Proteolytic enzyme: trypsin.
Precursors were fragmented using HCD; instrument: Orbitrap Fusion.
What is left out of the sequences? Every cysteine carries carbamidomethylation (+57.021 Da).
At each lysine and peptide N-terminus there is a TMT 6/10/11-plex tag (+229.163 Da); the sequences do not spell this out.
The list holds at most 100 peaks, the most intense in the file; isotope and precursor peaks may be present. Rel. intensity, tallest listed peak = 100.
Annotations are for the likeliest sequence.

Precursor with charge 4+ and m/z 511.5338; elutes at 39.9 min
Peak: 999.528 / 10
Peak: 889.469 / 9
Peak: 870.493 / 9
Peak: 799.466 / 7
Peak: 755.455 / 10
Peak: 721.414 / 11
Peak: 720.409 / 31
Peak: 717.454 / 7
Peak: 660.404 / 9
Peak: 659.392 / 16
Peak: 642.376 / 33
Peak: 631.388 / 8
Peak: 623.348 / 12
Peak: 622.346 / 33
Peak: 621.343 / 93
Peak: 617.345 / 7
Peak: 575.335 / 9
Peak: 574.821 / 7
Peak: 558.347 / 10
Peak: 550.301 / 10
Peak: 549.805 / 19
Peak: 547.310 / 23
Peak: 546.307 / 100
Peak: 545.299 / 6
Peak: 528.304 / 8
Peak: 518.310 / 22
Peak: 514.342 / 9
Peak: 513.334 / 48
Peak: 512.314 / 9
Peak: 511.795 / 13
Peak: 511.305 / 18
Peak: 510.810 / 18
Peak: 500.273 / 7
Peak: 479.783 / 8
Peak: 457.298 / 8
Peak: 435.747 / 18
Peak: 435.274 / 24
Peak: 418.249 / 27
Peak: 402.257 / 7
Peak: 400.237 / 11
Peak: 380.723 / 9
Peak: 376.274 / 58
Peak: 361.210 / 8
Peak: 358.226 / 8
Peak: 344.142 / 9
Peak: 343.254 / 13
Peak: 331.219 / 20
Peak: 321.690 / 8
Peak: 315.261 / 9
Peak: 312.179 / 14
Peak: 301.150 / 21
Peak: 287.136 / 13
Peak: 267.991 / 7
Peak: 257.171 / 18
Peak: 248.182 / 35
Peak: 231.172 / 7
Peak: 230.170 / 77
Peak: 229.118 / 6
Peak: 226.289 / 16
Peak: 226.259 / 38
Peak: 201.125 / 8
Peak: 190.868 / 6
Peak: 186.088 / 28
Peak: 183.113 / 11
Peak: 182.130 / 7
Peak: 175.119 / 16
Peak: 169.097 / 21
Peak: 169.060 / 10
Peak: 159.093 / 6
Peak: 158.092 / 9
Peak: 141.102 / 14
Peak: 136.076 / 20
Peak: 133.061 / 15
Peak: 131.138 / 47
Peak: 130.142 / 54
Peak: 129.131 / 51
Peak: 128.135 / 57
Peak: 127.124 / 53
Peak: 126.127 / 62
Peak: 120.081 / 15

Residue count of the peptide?
14 amino acid residues.

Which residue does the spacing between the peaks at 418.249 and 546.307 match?
Measured gap 128.058 versus residue mass 128.059: a match to glutamine (Q).

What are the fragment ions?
{"126.127": "reporter", "127.124": "reporter", "128.135": "reporter", "129.131": "reporter", "130.142": "reporter", "131.138": "reporter", "230.170": "intact tag", "231.172": "intact tag 13C", "257.171": "y2++", "287.136": "int(TGQ)", "321.690": "y3++", "331.219": "b1", "344.142": "int(VED)", "376.274": "y1", "400.237": "b2-H2O", "418.249": "b2", "435.747": "y5++", "500.273": "y6++", "513.334": "y2", "514.342": "y2 13C", "518.310": "a3", "528.304": "b3-H2O", "546.307": "b3", "547.310": "b3 13C", "549.805": "y7++", "642.376": "y3", "659.392": "b4", "755.455": "y4", "870.493": "y5", "999.528": "y6"}

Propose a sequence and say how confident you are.
TSQLTGQVEDLEHK
Certainty: 0.99

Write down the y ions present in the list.
y1, y2, y3, y4, y5, y6 and y7.

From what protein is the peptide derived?
Centromere protein F (CENPF, P49454), residues 725 to 738.

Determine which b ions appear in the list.
b1, b2, b3 and b4.

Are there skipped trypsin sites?
No site was missed.